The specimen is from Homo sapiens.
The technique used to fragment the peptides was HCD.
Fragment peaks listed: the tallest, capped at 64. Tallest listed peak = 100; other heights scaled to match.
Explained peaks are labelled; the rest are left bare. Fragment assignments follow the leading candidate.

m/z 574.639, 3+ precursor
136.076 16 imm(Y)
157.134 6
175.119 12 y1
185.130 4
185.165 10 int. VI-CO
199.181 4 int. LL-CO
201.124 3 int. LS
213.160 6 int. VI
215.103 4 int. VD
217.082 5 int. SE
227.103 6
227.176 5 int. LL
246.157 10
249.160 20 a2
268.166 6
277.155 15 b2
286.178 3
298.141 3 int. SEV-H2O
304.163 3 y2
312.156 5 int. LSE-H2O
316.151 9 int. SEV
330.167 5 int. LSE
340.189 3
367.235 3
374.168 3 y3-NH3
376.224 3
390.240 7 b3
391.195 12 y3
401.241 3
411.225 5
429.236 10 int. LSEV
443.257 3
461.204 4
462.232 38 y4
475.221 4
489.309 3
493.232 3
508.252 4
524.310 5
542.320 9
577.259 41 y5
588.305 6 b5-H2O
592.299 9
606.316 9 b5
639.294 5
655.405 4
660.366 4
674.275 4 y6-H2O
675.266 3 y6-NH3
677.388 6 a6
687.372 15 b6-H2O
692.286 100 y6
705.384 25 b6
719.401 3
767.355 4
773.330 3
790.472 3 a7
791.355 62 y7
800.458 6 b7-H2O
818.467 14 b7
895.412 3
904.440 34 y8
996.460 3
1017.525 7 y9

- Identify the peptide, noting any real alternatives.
  YLLSEVILVDDASER
Confidence: confident
Other candidates: none

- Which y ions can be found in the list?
  y1, y2, y3, y4, y5, y6, y7, y8 and y9.